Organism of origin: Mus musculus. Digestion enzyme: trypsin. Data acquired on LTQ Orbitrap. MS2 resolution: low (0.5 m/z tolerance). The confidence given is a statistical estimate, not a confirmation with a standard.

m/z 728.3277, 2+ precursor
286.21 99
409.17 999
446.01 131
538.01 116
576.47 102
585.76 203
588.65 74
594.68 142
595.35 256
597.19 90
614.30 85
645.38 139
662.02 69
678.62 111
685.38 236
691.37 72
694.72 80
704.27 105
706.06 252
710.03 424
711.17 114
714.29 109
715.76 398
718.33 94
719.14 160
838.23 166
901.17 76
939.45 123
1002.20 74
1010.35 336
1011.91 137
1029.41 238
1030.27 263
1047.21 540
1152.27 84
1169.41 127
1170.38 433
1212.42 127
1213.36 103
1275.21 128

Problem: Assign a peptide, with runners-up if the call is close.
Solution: VWC(cam)ATNEGEPMR(+6) - 0.99

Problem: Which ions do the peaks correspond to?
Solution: 286.21 [b2]; 409.17 [y3]; 446.01 [b3]; 538.01 [y4]; 585.76 [y10 2+]; 595.35 [y5]; 678.62 [y11 2+]; 714.29 [b6-H2O]; 719.14 [prec-H2O 2+]; 838.23 [y7]; 901.17 [b8-NH3]; 939.45 [y8]; 1010.35 [y9]; 1029.41 [b9-H2O]; 1030.27 [b9-NH3]; 1047.21 [b9]; 1152.27 [y10-H2O]; 1170.38 [y10]; 1275.21 [b11]

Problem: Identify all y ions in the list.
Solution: y3, y4, y5, y7, y8, y9, y10 and y11.

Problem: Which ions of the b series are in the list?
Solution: b2, b3, b9 and b11.

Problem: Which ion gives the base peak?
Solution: The peak at m/z 409.17 belongs to y3, i.e. the last 3 residues (PMR), charge 1+.

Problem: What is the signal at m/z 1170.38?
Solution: m/z 1170.38 is due to y10, that is, the last 10 residues (CATNEGEPMR), charge 1+.